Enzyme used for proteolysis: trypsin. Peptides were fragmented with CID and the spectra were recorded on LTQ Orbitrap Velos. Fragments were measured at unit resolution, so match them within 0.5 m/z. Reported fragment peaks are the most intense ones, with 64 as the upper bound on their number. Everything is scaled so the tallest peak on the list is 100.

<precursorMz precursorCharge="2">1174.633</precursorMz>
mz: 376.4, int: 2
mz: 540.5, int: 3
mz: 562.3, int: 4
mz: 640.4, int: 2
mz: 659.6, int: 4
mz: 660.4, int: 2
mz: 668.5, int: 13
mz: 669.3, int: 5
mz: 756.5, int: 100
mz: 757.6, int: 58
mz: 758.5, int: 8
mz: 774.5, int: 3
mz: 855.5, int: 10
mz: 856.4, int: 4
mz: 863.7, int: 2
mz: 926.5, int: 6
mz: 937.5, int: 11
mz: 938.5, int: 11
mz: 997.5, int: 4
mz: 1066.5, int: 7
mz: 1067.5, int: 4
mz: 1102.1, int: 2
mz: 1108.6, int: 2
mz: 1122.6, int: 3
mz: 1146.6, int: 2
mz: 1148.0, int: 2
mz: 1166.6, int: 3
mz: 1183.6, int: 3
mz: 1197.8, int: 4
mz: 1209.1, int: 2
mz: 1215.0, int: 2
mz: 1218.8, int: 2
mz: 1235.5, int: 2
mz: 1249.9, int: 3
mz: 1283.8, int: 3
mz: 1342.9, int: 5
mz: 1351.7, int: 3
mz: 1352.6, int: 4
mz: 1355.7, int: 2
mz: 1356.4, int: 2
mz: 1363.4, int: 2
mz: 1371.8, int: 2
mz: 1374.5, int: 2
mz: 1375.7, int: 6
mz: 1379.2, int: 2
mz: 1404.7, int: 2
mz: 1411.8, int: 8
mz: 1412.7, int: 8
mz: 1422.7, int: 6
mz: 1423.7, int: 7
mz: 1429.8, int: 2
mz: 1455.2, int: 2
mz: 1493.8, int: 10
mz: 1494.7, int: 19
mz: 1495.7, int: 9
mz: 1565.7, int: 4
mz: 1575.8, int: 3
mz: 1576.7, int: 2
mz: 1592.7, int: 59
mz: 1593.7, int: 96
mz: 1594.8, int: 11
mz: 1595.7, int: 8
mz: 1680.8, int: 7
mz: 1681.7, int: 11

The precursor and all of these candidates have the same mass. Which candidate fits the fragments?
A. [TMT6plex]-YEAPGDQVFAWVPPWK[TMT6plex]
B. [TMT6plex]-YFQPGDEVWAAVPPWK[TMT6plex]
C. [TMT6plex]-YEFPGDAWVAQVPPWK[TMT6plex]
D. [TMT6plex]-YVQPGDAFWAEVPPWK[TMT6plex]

B

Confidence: very high
Interpreted peaks:
y1 376.4
y2 562.3
a3 640.4
y3 659.6
b3 668.5
b3 13C 669.3
y4 756.5
y4 13C 757.6
y5 855.5
y5 13C 856.4
y6 926.5
b6 937.5
y7 997.5
b7 1066.5
b7 13C 1067.5
b9 1351.7
b10-H2O 1404.7
y10 1411.8
y10 13C 1412.7
b10 1422.7
b11 1493.8
b12-NH3 1575.8
b12-NH3 13C 1576.7
b12 1592.7